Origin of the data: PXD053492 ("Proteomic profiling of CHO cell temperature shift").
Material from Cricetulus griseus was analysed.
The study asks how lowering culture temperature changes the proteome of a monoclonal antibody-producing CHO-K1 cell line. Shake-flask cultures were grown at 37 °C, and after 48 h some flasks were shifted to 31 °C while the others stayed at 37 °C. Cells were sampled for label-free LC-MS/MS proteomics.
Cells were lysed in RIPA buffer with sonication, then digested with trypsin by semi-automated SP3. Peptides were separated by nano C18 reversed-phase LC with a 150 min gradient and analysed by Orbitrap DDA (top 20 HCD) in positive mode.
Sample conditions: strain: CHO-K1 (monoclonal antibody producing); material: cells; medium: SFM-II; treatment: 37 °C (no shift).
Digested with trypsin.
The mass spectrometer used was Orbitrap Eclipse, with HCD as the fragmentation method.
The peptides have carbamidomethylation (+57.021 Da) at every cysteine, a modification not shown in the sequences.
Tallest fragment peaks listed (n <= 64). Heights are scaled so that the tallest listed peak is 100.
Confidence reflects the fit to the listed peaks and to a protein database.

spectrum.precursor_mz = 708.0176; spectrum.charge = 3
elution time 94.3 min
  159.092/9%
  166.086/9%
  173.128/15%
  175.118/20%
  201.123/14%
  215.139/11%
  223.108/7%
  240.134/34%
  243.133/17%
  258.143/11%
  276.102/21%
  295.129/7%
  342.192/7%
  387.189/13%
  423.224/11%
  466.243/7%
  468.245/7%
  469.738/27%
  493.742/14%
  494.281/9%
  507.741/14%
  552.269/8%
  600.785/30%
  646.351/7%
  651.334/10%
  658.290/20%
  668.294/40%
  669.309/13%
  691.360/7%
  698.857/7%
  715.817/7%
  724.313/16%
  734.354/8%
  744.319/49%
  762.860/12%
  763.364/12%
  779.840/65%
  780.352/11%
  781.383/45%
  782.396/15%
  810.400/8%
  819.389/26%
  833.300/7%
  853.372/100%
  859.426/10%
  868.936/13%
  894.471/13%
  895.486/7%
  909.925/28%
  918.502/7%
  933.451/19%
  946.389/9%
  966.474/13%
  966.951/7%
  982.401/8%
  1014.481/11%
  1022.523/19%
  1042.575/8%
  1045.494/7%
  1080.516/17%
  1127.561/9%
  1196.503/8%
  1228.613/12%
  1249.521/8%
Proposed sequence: EKEEIEGVSVGAILSDYQR (0.90)
Molecular formula: C91H148N24O34
Monoisotopic mass: 2121.0590 Da
Precursor error: -13.2 ppm
Intensity explained: 23%
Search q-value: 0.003
Source protein: Diphthine--ammonia ligase (Dph6, G3H5P7)
Organism: Cricetulus griseus
Fragment ions:
ion	m/z
y1+	175.118
b2-H2O+	240.134
b2+	258.143
b3+	387.189
y3+	466.243
y5+	668.294
y6-H2O+	763.364
y6+	781.383
y16-H2O++	859.426
y7+	894.471
y9+	1022.523
b12+	1228.613